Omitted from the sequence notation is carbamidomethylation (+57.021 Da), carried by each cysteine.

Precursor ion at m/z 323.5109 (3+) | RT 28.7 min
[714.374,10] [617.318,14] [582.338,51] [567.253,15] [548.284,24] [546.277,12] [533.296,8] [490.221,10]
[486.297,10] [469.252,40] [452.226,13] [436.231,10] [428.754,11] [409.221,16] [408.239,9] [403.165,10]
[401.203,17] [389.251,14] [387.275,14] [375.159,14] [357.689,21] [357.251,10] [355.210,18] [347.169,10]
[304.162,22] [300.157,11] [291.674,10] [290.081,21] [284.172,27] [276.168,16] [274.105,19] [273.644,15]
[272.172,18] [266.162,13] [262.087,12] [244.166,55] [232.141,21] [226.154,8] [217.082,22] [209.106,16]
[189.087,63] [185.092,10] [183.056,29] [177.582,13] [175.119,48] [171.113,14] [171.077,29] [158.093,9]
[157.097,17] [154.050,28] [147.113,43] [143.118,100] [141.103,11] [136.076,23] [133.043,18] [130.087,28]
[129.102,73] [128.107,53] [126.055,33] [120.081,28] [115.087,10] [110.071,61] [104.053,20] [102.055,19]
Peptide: SEGIINAHK
Certainty: confident, 99%
Also possible: none close
Modified residues: none; Bond coverage: 7 of 8; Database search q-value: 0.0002; Protein match: Ubiquitin carboxyl-terminal hydrolase (101746072, E5EVW1); Residues: 140-148; Organism: Bombyx mori
Ion assignments:
129.102: y1-H2O
189.087: a2
110.071: immonium H
582.338: y5
147.113: y1
469.252: y4
130.087: y1-NH3
284.172: y2
217.082: b2
274.105: b3
102.055: immonium E
355.210: y3
266.162: y2-H2O
452.226: y4-NH3
300.157: int EGI
291.674: y5^2
436.231: int INAH
Probably co-isolated: APSPAHSFR/3 at m/z 323.84, with y1 175.119, y3 409.221, y4 546.277, y5 617.318, y6 714.374

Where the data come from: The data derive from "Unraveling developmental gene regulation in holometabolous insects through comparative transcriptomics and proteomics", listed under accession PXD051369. Taxon: Bombyx mori. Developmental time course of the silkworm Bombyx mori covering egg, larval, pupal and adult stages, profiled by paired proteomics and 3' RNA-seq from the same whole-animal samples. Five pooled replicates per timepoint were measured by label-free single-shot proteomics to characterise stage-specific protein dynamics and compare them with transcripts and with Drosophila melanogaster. Conditions of this sample: material: whole animal; time: pupa, day 3 post-pupation; stage: pupa. Enzyme used for proteolysis: trypsin. Spectra were acquired by HCD fragmentation; the instrument was Orbitrap Exploris 480.